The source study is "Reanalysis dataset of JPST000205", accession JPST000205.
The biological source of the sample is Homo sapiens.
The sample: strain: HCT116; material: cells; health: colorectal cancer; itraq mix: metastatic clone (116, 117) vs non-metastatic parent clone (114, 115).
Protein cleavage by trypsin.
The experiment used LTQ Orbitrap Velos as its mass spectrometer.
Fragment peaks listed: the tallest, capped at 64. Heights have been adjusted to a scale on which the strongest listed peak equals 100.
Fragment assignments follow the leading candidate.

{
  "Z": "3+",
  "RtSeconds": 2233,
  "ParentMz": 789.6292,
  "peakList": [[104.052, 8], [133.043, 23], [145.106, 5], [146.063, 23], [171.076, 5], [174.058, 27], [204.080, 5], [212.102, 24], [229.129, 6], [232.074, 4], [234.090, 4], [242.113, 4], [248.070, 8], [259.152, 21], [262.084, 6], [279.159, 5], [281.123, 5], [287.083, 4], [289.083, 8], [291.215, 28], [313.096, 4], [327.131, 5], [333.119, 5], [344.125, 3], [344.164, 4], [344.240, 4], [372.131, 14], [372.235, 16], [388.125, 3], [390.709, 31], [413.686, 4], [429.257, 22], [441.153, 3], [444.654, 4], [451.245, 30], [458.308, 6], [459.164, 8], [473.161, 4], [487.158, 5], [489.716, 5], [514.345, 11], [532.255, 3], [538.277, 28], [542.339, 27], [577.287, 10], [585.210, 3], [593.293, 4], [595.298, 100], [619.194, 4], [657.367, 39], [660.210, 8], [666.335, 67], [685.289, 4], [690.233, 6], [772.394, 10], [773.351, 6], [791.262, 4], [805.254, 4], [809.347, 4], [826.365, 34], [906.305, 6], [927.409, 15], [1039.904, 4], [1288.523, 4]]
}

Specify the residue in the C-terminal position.
Lysine (K).

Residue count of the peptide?
Residues: 20.

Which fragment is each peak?
291.215 is y(1)+; 451.245 is y(2)+; 538.277 is y(3)+; 595.298 is y(4)+; 666.335 is y(5)+; 826.365 is y(6)+; 413.686 is y(6)++; 927.409 is y(7)+; 1288.523 is y(11)+; 1039.904 is y(18)++; 174.058 is b(1)+; 289.083 is b(2)+; 660.210 is b(5)+; 577.287 is y(4)-H2O+; 146.063 is a(1)+; 204.080 is int. C(+57.02)A-CO; 212.102 is int. PN; 232.074 is int. C(+57.02)A; 234.090 is int. C(+57.02)T-CO; 248.070 is int. C(+57.02)S; 262.084 is int. C(+57.02)T; 327.131 is int. DPN; 333.119 is int. C(+57.02)AT; 372.131 is int. PNC(+57.02); 459.164 is int. PNC(+57.02)S; 487.158 is int. DPNC(+57.02); 619.194 is int. PNC(+57.02)SC(+57.02); 690.233 is int. PNC(+57.02)SC(+57.02)A; 104.052 is imm(M); 133.043 is imm(C(cam))

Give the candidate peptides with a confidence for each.
1. (+42.01)-MDPNC(+57.02)SC(+57.02)ATGGSC(+57.02)TC(+57.02)AGSC(+57.02)K(+144.10) (0.99)